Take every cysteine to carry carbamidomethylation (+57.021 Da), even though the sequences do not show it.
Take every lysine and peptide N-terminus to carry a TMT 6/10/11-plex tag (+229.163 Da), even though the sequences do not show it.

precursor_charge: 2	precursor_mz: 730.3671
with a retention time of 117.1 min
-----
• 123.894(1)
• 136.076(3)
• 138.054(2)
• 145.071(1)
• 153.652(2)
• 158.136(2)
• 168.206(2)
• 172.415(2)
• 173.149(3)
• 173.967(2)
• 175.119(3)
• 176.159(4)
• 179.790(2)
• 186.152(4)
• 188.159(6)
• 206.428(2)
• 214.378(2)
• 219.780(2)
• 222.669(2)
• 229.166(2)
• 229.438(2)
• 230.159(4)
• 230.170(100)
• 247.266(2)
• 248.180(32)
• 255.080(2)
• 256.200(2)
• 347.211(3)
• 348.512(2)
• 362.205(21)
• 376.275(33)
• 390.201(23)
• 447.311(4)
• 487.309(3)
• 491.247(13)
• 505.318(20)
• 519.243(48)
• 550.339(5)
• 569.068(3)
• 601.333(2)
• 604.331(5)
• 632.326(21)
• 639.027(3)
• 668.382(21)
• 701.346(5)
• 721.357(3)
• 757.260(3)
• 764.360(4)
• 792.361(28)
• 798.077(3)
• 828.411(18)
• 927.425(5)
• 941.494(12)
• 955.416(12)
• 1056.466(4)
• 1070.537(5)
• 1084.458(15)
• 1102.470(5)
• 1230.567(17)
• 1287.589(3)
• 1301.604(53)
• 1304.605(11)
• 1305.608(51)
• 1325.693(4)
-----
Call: CELCYEK
Estimated probability: 0.99
Alternatives: nothing close
Mass error: -3.8 ppm; Intensity explained: 61%; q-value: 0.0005; Neutral mass: 1458.720 Da; Termini: one end was not made by the enzyme
Peak assignments: 230.170: whole tag, 519.243: b2, 376.275: y1, 792.361: b4, 390.201: b1, 668.382: y3, 362.205: a1, 632.326: b3, 505.318: y2, 828.411: y4, 1084.458: b6, 491.247: a2, 941.494: y5, 955.416: b5, 927.425: a5, 604.331: a3, 1070.537: y6, 764.360: a4, 1056.466: a6, 721.357: precursor-H2O(2+), 487.309: y2-H2O, 136.076: imm(Y)

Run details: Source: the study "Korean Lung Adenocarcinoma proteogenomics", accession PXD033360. The specimen is from Homo sapiens. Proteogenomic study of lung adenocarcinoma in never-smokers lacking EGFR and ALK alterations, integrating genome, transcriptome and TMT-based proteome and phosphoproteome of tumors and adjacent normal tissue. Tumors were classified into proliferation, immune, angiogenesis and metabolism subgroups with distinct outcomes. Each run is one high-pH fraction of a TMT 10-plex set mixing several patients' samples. Experimental condition: material: lung tissue; clinical group: never-smoker lung adenocarcinoma without EGFR or ALK alteration; extract: tryptic peptides, high-pH reversed-phase fraction, global proteome; fraction: 8. The proteins had been digested by trypsin. Instrument: Q Exactive, HCD.